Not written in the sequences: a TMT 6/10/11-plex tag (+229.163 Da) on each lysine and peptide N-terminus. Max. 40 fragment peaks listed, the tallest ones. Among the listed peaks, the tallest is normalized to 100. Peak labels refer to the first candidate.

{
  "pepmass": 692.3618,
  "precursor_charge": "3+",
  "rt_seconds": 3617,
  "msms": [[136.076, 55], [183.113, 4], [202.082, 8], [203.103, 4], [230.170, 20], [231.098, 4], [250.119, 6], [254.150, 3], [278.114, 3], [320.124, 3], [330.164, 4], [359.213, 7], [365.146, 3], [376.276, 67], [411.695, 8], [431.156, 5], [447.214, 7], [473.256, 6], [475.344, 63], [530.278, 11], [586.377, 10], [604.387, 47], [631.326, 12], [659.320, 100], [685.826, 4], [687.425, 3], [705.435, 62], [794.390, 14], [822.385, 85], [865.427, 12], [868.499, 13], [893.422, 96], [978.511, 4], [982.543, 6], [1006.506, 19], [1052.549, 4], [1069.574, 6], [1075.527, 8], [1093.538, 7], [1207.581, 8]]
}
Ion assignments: 376.276 (y1), 475.344 (y2), 604.387 (y3), 705.435 (y4), 868.499 (y5), 982.543 (y6), 1069.574 (y7), 359.213 (b1), 473.256 (b2), 530.278 (b3), 659.320 (b4), 822.385 (b5), 893.422 (b6), 1006.506 (b7), 1093.538 (b8), 1207.581 (b9), 586.377 (y3-H2O), 687.425 (y4-H2O), 1052.549 (y7-NH3), 1075.527 (b8-H2O), 631.326 (a4), 794.390 (a5), 865.427 (a6), 978.511 (a7), 202.082 (internal SN), 203.103 (internal TE-CO), 231.098 (internal TE), 250.119 (internal NY-CO), 278.114 (internal NY), 330.164 (internal TEV), 365.146 (internal SNY), 136.076 (Imm-Y), 230.170 (tag ion)
Peptide candidates:
1. ENGEYALSNYTEVK 0.99
Mods: only the fixed ones
Calculated mass: 2074.0624 Da
Mass error: +0.5 ppm
Intensity explained: 96%
Observed mass: 2074.064 Da
Order not shown by the fragments: none

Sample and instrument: The sample derives from Drosophila melanogaster. Conditions of this sample: run type: fraction series; strain: w1118; material: thorax (skeletal muscle), male; mixed conditions: age 1 week and 8 weeks; fraction: 6. Proteolytic enzyme: trypsin. The peptide ions were fragmented by HCD; the mass spectrometer was Orbitrap Fusion.